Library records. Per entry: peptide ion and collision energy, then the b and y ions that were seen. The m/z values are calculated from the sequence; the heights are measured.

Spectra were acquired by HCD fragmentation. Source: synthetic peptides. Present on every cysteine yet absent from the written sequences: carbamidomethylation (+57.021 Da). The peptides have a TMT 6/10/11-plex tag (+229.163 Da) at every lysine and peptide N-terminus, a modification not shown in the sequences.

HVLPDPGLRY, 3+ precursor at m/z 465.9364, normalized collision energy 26
233.652;6 "b2^2+"
290.194;5 "b3^2+"
303.174;16 "y5^2+"
367.229;24 "b1"
396.234;3 "b5^2+"
409.214;17 "y7^2+"
465.756;1 "y8^2+"
466.298;60 "b2"
508.288;6 "y4"
579.382;48 "b3"
605.341;100 "y5"
720.367;8 "y6"
791.461;6 "b5"
817.420;25 "y7"

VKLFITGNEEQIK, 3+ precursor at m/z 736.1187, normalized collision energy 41
329.239;19 "b1"
343.752;29 "b2^2+"
376.276;92 "y1"
400.294;60 "b3^2+"
473.828;100 "b4^2+"
489.360;46 "y2"
530.370;39 "b5^2+"
580.894;19 "b6^2+"
609.405;18 "b7^2+"
617.418;27 "y3"
666.426;26 "b8^2+"
686.497;19 "b2"
730.948;18 "b9^2+"
746.461;21 "y4"
795.469;14 "b10^2+"
799.581;17 "b3"
859.498;7 "b11^2+"
939.559;3 "y12^2+"
946.649;23 "b4"
989.547;6 "y6"
1046.568;13 "y7"
1059.733;10 "b5"
1147.616;14 "y8"
1160.781;4 "b6"
1217.802;3 "b7"
1260.700;4 "y9"
1331.845;3 "b8"
1407.768;3 "y10"
1460.888;2 "b9"
1520.852;2 "y11"
1589.930;2 "b10"
1717.989;1 "b11"

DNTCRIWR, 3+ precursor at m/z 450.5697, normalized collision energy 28
175.119;67 "y1"
237.645;4 "y3^2+"
315.695;7 "y4^2+"
345.197;60 "b1"
361.198;52 "y2"
395.711;9 "y5^2+"
438.713;67 "b5^2+"
446.235;7 "y6^2+"
459.240;52 "b2"
474.282;60 "y3"
495.255;26 "b6^2+"
503.256;100 "y7^2+"
560.288;38 "b3"
588.295;29 "b7^2+"
720.318;11 "b4"
876.419;1 "b5"
989.504;4 "b6"

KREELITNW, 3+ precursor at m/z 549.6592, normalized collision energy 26
205.097;14 "y1"
319.140;6 "y2"
420.188;2 "y3"
436.790;1 "b3^2+"
501.311;3 "b4^2+"
557.853;6 "b5^2+"
614.395;20 "b6^2+"
664.919;32 "b7^2+"
721.940;100 "b8^2+"